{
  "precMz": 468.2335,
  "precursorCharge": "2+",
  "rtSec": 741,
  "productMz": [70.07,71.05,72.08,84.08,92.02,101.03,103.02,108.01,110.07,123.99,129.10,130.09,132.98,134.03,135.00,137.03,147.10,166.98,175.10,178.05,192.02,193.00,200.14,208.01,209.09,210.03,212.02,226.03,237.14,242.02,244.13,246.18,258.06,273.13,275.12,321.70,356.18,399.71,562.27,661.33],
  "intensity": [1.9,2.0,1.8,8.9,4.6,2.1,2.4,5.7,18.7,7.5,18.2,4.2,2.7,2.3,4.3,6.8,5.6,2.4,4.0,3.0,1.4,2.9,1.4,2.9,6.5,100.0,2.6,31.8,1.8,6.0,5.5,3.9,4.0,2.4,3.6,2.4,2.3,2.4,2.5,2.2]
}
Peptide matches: {"HHVHSYR": "very likely, 90%"}
Calculated monoisotopic mass: 934.4522 Da
Error: +0.3 ppm
From protein: Threonine--tRNA ligase (thrS, Q04JD7)
Position in protein: 345-351
Species: Streptococcus pneumoniae
Order not shown by the fragments: H4-R7
Assigned peaks: {"immonium V": 72.08, "immonium H": 110.07, "b2": 275.12, "b3-H2O": 356.18, "y6++": 399.71, "y4": 562.27, "y5": 661.33}

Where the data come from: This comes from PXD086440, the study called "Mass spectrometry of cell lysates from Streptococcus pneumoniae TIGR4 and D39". The study covers Streptococcus pneumoniae TIGR4 and Streptococcus pneumoniae D39. Conditions of this sample: strain: TIGR4; genotype: wild type; material: cell lysate; extract: size-exclusion fractions 4-5, >10 kDa, SDS-PAGE band. Protein cleavage by trypsin. The data come from Q Exactive HF.